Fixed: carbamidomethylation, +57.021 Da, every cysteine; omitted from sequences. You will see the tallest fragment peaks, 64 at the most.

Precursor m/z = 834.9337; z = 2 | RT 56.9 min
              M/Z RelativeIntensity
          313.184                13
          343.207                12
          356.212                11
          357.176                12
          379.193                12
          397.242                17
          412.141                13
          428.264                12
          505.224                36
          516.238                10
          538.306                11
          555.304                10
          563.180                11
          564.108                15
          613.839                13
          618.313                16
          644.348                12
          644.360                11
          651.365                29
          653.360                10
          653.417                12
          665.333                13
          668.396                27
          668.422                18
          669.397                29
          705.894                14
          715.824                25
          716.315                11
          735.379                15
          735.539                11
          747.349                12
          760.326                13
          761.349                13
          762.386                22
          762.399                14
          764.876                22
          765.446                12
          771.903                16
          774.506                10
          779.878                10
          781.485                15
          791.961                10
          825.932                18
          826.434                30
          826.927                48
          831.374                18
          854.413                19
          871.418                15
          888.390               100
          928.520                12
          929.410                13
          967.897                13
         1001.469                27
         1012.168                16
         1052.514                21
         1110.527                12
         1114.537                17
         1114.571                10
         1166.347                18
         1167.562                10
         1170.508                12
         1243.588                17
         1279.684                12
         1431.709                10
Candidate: QALLELLGACQEAPR (0.99)
Elemental formula: C71H121N21O23S
Theoretical neutral mass: 1667.8665 Da
Explained intensity: 36%
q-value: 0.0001
Residues the ladder does not order: Q1-A2, C10-E12, A13-R15
Fragment annotation: 313.184 b3; 343.207 y3; 356.212 internal-LLE; 555.304 b5; 651.365 b6-NH3; 668.396 b6; 735.379 y13++; 760.326 y6; 762.399 y14-NH3++; 781.485 b7; 825.932 precursor-H2O++; 826.434 precursor-NH3++; 831.374 y7; 888.390 y8; 1001.469 y9; 1052.514 b10-NH3; 1114.571 y10; 1243.588 y11

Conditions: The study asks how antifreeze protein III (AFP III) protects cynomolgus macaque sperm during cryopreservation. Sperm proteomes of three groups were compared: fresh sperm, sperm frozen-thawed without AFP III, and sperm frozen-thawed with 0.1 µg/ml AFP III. Sample conditions: organism: Macaca fascicularis; material: sperm. The protease used was trypsin. Analysis was carried out on timsTOF Pro.